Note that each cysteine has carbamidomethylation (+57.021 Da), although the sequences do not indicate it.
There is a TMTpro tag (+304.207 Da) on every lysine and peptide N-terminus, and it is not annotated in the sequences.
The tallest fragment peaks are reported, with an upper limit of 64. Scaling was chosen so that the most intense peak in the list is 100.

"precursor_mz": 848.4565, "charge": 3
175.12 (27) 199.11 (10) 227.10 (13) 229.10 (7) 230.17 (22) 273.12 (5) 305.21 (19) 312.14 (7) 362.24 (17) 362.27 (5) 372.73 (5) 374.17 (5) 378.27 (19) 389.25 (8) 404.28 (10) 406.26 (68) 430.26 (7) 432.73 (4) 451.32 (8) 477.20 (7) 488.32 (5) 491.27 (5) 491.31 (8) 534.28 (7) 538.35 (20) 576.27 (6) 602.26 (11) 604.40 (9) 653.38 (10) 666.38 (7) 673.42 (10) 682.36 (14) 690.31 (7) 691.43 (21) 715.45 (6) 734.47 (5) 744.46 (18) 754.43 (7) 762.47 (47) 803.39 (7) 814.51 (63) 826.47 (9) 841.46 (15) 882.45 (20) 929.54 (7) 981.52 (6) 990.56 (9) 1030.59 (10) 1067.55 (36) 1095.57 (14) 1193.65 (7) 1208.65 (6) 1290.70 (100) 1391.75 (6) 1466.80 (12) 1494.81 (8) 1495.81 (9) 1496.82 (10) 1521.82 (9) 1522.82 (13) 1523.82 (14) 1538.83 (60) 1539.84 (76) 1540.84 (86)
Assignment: VSLSAPMTTNGLPESTDSK, 99%
Molecular formula: C96[13C]14H185N23[15N]4O38S | Calculated monoisotopic mass: 2542.3446 Da | Share of listed intensity explained: 25% | Source protein: Serine/threonine-protein phosphatase 4 regulatory subunit 2 (PPP4R2, Q9NY27) | Position in protein: 182-200 | Organism: Homo sapiens | Observed mass: 2542.348 Da | Residues the ladder does not order: P6-M7, T8-L12, P13-E14
Fragment annotation:
- 273.12: int(TNG)
- 305.21: intact tag
- 374.17: int(TTNG)
- 404.28: b1
- 451.32: y1
- 491.31: b2
- 534.28: y7++
- 538.35: y2
- 602.26: int(PMTTNG)
- 604.40: b3
- 653.38: y3
- 673.42: b4-H2O
- 691.43: b4
- 734.47: a5
- 744.46: b5-H2O
- 754.43: y4
- 762.47: b5
- 841.46: y5
- 990.56: b7
- 1067.55: y7
Probable co-eluting peptide: TPYTDVNIVTIR, 2+, precursor 848.48. Ions: y1 175.12, y3 389.25, y4 488.32, b3 666.38, y6 715.45, y7 814.51, b5 882.45, y8 929.54, b6 981.52, y9 1030.59, b7 1095.57, y10 1193.65, b8 1208.65, y11 1290.70

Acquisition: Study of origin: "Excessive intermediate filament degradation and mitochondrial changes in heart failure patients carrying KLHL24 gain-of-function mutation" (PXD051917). The biological source of the sample is Homo sapiens. The study asks how a gain-of-function mutation in the ubiquitin ligase adaptor KLHL24 causes heart failure. It compares patient-derived induced pluripotent stem cell cardiomyocytes carrying the mutation with gene-repaired isogenic controls by TMT proteomics, and patient left ventricle tissue with control tissue by label-free proteomics. The digesting enzyme was trypsin. Instrument = Orbitrap Exploris 480; fragmentation = HCD.